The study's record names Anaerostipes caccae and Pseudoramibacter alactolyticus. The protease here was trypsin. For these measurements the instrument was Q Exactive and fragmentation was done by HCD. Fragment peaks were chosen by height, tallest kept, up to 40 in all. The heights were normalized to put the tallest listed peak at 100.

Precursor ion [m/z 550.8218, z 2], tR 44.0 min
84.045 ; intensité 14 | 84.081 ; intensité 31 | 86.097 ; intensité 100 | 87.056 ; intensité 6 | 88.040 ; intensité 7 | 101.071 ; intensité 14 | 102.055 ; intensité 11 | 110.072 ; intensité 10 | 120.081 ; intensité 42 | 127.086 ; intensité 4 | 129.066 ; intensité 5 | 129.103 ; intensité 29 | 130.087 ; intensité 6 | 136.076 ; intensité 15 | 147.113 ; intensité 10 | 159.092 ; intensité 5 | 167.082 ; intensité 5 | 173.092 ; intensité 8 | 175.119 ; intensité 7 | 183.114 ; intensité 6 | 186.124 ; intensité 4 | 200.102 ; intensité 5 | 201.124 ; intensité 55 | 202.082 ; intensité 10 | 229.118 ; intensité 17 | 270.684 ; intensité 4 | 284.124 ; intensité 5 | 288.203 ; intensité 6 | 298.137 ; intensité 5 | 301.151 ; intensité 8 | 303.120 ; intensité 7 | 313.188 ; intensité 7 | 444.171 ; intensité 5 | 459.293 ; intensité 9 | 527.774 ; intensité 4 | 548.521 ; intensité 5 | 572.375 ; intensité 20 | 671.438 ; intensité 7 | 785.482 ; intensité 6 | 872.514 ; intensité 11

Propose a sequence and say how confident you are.
DLSNVIAQIK
Estimated probability: 99%

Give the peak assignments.
m/z 84.045: Imm-Q-NH3
m/z 84.081: Imm-K-NH3
m/z 86.097: Imm-L/I
m/z 87.056: Imm-N
m/z 88.040: a1
m/z 101.071: Imm-Q
m/z 129.103: y1-H2O
m/z 130.087: y1-NH3
m/z 147.113: y1
m/z 200.102: int(AQ)
m/z 201.124: a2
m/z 202.082: int(SN)
m/z 229.118: b2
m/z 298.137: b3-H2O
m/z 301.151: int(SNV)
m/z 313.188: int(IAQ)
m/z 459.293: y4
m/z 572.375: y5
m/z 671.438: y6
m/z 785.482: y7
m/z 872.514: y8